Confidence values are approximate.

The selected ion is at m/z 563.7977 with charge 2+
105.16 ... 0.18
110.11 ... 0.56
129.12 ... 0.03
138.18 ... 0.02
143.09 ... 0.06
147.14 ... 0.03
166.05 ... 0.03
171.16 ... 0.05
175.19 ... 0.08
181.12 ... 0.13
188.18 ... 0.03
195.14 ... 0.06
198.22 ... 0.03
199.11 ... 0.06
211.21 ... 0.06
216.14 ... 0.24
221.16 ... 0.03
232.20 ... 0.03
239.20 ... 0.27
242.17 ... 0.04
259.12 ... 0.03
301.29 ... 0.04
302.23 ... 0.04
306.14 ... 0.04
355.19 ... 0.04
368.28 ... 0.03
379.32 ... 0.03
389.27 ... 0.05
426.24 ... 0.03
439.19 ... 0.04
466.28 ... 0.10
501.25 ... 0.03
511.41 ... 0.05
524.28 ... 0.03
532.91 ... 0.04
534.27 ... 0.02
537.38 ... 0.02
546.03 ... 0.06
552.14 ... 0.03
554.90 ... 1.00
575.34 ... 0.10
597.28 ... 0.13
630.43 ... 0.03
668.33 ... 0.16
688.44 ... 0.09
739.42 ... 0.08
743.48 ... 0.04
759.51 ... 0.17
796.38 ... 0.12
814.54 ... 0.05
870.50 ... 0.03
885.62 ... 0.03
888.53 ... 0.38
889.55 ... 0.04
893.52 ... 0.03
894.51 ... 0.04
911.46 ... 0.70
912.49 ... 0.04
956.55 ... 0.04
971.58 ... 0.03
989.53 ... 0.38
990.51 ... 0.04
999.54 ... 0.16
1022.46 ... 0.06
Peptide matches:
1. HTEALGEITR, uncertain
2. HTEALGELTR, uncertain
The sequence fits with Ile and with Leu.
Annotated peaks for the first candidate: 175.19 [y1] | 389.27 [y3] | 575.34 [y5] | 688.44 [y6] | 759.51 [y7] | 888.53 [y8] | 989.53 [y9] | 239.20 [b2] | 368.28 [b3] | 439.19 [b4] | 259.12 [y2-NH3] | 501.25 [y4-NH3] | 870.50 [y8-H2O] | 971.58 [y9-H2O] | 221.16 [b2-H2O] | 534.27 [b5-H2O] | 211.21 [a2] | 524.28 [a5] | 554.90 [parent-H2O(2+)] | 889.55 [y8+i] | 990.51 [y9+i]

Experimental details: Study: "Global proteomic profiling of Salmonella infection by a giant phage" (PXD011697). The analysed material came from Salmonella phage SPN3US. Conditions of this sample: material: cells; medium: M9CA medium with glucose. The peptides result from digestion with trypsin. Acquired on Orbitrap Fusion Lumos. The fragment scans are low resolution (about ±0.5 m/z).